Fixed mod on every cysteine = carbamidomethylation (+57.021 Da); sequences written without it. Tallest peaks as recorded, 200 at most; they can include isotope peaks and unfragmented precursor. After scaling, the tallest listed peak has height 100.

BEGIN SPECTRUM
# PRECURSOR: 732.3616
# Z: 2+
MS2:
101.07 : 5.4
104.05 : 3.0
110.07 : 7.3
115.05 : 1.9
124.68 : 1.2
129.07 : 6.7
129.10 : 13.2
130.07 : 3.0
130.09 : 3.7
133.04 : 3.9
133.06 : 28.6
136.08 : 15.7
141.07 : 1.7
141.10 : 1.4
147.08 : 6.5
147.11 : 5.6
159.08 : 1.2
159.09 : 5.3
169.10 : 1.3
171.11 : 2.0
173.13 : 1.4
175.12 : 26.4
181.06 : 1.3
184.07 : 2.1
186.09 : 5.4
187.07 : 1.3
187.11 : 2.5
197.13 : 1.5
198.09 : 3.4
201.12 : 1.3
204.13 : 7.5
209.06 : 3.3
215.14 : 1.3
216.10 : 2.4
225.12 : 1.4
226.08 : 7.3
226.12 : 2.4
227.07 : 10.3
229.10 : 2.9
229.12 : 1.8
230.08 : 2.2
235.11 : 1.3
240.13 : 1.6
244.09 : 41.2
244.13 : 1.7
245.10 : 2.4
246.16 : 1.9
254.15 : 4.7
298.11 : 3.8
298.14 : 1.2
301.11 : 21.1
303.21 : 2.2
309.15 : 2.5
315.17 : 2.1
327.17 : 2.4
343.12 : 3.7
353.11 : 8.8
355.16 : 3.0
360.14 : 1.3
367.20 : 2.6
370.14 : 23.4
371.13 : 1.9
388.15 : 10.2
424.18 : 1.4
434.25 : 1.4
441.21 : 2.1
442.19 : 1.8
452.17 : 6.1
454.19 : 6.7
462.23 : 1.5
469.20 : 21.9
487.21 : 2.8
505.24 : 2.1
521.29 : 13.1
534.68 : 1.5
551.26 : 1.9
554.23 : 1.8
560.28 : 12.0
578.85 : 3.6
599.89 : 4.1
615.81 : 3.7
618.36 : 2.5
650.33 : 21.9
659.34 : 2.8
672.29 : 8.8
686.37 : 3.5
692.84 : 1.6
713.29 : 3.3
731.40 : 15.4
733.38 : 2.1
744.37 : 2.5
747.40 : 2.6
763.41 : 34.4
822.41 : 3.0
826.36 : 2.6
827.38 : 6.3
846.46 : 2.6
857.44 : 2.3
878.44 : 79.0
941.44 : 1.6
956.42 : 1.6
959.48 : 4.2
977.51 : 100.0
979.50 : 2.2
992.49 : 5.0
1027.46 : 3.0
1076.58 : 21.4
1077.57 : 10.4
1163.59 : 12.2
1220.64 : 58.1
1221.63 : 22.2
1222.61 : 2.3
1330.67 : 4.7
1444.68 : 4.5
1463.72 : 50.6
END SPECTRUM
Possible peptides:
- DQGSVVDIESMKR | 0.99
Mods: none; Chemical formula: C59H102N18O23S; Calculated mass: 1462.7086 Da; Mass error: +0.0 ppm; Bond coverage: 11 of 12; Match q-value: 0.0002; Precursor neutral mass: 1462.709 Da; Order not fixed by the main ion series: D1-Q2
Peak assignments:
mz,ion
101.07,Imm-Q
104.05,Imm-M
169.10,internal-SV-H2O
175.12,y1
186.09,internal-QG
187.11,internal-SV
201.12,internal-DI-CO
216.10,a2
226.08,b2-H2O
226.12,internal-GSV-H2O
227.07,b2-NH3
229.12,internal-DI
244.09,b2
244.13,internal-GSV
245.10,b2+i
301.11,b3
303.21,y2
370.14,b4-H2O
388.15,b4
434.25,y3
469.20,b5-H2O
487.21,b5
521.29,y4
650.33,y5
763.41,y6
878.44,y7
977.51,y8
1076.58,y9
1220.64,y11
1330.67,y12-H2O
1463.72,precursor

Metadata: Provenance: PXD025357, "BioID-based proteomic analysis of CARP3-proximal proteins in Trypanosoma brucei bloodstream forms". The sample derives from Trypanosoma brucei. Sample conditions: material: cells; time: bloodstream form. Protein cleavage by trypsin. Source instrument: Q Exactive. Charge deconvolution was applied to those fragments whose charge was readable.